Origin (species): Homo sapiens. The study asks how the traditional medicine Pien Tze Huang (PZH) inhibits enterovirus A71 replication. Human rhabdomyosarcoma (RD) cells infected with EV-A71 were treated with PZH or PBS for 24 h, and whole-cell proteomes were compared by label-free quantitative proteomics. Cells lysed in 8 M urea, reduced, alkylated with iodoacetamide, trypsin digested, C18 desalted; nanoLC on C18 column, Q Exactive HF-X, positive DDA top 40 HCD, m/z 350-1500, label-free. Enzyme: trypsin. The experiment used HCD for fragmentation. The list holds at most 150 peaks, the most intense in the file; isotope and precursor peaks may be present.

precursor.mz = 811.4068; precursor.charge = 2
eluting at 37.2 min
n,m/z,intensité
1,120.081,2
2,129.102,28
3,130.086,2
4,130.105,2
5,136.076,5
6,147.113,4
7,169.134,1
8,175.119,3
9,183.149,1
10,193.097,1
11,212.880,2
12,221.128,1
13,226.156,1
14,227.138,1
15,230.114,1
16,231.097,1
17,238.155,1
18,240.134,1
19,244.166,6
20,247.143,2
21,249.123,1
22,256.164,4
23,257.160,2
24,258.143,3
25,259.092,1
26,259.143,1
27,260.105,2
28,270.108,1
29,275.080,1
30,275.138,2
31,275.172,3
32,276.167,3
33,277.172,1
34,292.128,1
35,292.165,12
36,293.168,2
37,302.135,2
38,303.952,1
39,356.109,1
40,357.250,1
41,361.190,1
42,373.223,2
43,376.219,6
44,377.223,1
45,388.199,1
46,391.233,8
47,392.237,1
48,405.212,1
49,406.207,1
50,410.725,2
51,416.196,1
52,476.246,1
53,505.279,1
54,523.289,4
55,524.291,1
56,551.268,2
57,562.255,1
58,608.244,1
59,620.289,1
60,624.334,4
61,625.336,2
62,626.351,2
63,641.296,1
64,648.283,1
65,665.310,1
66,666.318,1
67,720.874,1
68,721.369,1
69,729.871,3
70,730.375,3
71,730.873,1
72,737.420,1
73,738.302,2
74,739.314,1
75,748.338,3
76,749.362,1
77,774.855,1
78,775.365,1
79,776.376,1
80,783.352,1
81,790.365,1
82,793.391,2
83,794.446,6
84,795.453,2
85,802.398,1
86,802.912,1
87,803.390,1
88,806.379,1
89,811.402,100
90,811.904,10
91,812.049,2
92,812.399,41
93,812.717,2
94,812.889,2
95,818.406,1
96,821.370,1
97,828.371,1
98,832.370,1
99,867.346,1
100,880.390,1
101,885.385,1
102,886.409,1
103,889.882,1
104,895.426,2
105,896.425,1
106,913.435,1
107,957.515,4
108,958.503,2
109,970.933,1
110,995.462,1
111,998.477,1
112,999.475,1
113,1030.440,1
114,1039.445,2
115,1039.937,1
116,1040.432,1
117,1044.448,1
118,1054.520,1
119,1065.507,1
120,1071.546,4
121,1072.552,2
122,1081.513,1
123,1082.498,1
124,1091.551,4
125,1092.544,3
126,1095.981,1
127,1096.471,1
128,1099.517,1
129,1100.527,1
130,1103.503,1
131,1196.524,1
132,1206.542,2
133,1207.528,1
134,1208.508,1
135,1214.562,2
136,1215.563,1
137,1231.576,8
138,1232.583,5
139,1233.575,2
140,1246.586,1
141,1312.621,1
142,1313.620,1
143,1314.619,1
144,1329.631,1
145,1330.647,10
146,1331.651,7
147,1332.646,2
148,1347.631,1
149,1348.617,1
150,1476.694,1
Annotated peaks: 147.113 is y1 | 275.172 is y2 | 376.219 is y3 | 523.289 is y4 | 624.334 is y5 | 737.420 is y6 | 794.446 is y7 | 1071.546 is y9 | 1231.576 is y10 | 1330.647 is y11 | 729.871 is y12++ | 292.165 is b2 | 391.233 is b3 | 551.268 is b4 | 665.310 is b5 | 828.371 is b6 | 885.385 is b7 | 998.477 is b8 | 1099.517 is b9 | 1246.586 is b10 | 1347.631 is b11 | 129.102 is y1-H2O | 130.086 is y1-NH3 | 257.160 is y2-H2O | 258.143 is y2-NH3 | 505.279 is y4-H2O | 1054.520 is y9-NH3 | 1313.620 is y11-NH3 | 720.874 is y12-H2O++ | 275.138 is b2-NH3 | 373.223 is b3-H2O | 648.283 is b5-NH3 | 1081.513 is b9-H2O | 1082.498 is b9-NH3 | 1329.631 is b11-H2O | 802.398 is precursor-H2O++ | 811.402 is precursor++ | 221.128 is int. TF-CO | 230.114 is int. TQ | 249.123 is int. TF | 260.105 is int. VC(+57.02) | 275.080 is int. C(+57.02)N | 388.199 is int. KVC(+57.02) | 120.081 is F immonium | 136.076 is Y immonium | 130.105 is y1-H2O isotope | 293.168 is b2 isotope | 377.223 is y3 isotope | 392.237 is b3 isotope | 524.291 is y4 isotope | 625.336 is y5 isotope | 666.318 is b5 isotope | 730.375 is y12++ isotope | 730.873 is y12++ 2nd isotope | 795.453 is y7 isotope | 811.904 is precursor++ isotope | 999.475 is b8 isotope | 1072.552 is y9 isotope | 1100.527 is b9 isotope | 1232.583 is y10 isotope | 1314.619 is y11-NH3 isotope | 1331.651 is y11 isotope | 1332.646 is y11 2nd isotope
Interpretation: YKVC(+57.02)NYGLTFTQK, 99%
Modifications: carbamidomethylation on C4; Chemical formula: C74H112N18O21S; Calculated monoisotopic mass: 1620.7970 Da; Error: +1.3 ppm; Bond coverage: 12 of 12; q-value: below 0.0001; Protein: Non-selective voltage-gated ion channel VDAC3 (VDAC3, Q9Y277); Observed mass: 1620.799 Da